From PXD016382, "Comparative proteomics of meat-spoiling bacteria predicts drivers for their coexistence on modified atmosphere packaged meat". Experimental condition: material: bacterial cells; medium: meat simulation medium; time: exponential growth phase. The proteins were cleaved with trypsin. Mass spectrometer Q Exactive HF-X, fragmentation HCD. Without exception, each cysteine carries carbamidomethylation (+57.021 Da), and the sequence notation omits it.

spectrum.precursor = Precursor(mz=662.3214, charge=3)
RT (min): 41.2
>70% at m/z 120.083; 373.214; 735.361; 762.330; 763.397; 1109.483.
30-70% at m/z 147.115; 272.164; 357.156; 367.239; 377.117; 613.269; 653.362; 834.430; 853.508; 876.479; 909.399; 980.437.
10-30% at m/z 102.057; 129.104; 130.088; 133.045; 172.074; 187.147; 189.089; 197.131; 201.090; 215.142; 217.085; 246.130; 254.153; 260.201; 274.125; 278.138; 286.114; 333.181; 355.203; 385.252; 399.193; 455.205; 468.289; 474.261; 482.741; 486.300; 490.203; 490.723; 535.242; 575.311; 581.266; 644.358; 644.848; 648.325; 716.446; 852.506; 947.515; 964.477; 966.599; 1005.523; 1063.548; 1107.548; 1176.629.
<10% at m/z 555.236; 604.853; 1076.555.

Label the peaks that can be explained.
[(147.115, "y1+ +K"), (373.214, "y3+ +PE"), (474.261, "y4+ +T"), (575.311, "y5+ +T"), (763.397, "y7+ +TS"), (876.479, "y8+ +I"), (1005.523, "y9+ +E"), (1076.555, "y10+ +A"), (762.330, "b7+"), (909.399, "b8+ +F"), (455.205, "b8++"), (980.437, "b9+ +A"), (490.723, "b9++"), (1109.483, "b10+ +E"), (129.104, "y1-H2O+"), (130.088, "y1-NH3+"), (355.203, "y3-H2O+"), (187.147, "internal IT-CO"), (189.089, "internal TS"), (197.131, "internal IT-H2O"), (201.090, "internal AE"), (215.142, "internal IT"), (102.057, "imm. E"), (120.083, "imm. F")]

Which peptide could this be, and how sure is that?
RNMTGSDFAEITSTTPEK
Match probability: 0.99
Other contenders: none in contention

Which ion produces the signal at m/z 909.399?
Ion b8+ is the peak at m/z 909.399: the first 8 residues (RNMTGSDF), charge 1+.